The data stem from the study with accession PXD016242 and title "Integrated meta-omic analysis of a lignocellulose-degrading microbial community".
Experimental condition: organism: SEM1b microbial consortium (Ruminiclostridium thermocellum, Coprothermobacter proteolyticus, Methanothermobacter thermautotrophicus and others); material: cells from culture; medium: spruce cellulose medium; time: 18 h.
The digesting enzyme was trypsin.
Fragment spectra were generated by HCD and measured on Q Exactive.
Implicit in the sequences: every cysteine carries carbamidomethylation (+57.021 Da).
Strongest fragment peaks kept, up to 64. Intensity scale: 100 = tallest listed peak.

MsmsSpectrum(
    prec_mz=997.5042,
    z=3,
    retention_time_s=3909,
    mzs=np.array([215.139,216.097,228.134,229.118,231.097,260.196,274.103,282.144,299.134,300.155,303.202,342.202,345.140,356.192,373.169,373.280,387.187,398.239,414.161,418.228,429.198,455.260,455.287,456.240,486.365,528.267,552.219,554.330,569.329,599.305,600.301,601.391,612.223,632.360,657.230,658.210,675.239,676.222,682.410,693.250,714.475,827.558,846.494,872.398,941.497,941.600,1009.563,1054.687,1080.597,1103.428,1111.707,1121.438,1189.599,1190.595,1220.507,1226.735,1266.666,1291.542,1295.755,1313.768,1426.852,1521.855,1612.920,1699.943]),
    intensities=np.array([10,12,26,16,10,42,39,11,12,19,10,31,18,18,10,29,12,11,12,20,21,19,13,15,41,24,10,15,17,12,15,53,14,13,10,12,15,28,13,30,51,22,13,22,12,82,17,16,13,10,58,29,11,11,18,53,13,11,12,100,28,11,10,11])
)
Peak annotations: 260.20 -> y2, 373.28 -> y3, 486.37 -> y4, 601.39 -> y5, 714.48 -> y6, 827.56 -> y7, 941.60 -> y8, 1054.69 -> y9, 1111.71 -> y10, 1226.74 -> y11, 1313.77 -> y12, 1426.85 -> y13, 1612.92 -> y15, 1699.94 -> y16, 216.10 -> b3, 693.25 -> b7, 1121.44 -> b11, 1220.51 -> b12, 1291.54 -> b13, 1295.76 -> y12-H2O, 299.13 -> b4-H2O, 414.16 -> b5-H2O, 675.24 -> b7-H2O, 676.22 -> b7-NH3, 1103.43 -> b11-H2O, 228.13 -> int IN, 229.12 -> int EV, 231.10 -> int TE, 274.10 -> int SGE, 282.14 -> int PTT-H2O, 300.16 -> int PTT, 342.20 -> int IID, 345.14 -> int ASGE, 373.17 -> int LSN[+0.9840]G, 387.19 -> int EVAS, 398.24 -> int GINI, 429.20 -> int PTTE, 455.29 -> int IIDL, 528.27 -> int PTTEV, 599.31 -> int PTTEVA
Shortlist:
- GASTDNM[+15.9949]PTTEVASGELSN[+0.9840]GINIIDLLLK, probability 99%
Mods: oxidation on M7 and deamidation on N19 | Precursor error: +3.5 ppm | Share of listed intensity explained: 76% | Protein: Tyrosine--tRNA ligase (tyrS, A3DDC9) | Organism: Acetivibrio thermocellus | Observed mass: 2989.491 Da | Order not fixed by the main ion series: G1-S3, T4-M7, P8-E11, G15-E16, L28-K29